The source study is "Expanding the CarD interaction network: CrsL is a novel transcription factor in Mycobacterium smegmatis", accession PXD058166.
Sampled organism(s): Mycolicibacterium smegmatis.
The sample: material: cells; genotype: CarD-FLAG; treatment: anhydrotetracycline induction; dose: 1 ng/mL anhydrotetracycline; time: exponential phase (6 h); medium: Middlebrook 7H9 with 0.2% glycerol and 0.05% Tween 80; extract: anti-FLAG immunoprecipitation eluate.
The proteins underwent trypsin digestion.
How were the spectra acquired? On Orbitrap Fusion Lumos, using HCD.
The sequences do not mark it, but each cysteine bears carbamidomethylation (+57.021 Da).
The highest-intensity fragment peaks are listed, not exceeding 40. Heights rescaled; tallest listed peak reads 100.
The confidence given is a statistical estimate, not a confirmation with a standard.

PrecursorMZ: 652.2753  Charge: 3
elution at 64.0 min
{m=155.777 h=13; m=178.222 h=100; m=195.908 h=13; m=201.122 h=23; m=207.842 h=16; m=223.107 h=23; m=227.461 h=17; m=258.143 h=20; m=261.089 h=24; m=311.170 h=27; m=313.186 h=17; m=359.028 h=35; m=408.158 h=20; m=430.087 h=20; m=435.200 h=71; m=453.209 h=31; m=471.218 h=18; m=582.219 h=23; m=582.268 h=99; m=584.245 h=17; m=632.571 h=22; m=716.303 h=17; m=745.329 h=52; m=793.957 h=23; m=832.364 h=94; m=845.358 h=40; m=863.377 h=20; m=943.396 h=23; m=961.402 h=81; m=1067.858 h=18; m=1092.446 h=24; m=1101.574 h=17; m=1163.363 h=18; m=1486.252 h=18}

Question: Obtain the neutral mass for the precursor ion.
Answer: 1953.804 Da, from (m/z − 1.00728) × 3.

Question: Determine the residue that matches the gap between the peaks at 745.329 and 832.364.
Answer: It works out to 87.035, which fits serine (S) (residue mass 87.032).

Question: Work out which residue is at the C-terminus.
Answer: Lysine (K).

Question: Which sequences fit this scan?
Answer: EGGLNMNFMESYFCQK
Estimated probability: 99%

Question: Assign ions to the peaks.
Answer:
258.14	y2-NH3
261.09	internal ME
408.16	internal FME
435.20	y3
453.21	b5-H2O
471.22	b5
582.27	y4
584.25	b6-H2O
716.30	b7
745.33	y5
832.36	y6
845.36	b8-H2O
943.40	y7-H2O
961.40	y7
1092.45	y8

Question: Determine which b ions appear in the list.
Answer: b5 and b7.

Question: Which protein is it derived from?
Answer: Desmoglein-1 (DSG1, Q02413, Homo sapiens), residues 686 to 701.

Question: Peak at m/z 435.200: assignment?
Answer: The ion y3 accounts for m/z 435.200: the last 3 residues (CQK), charge 1+.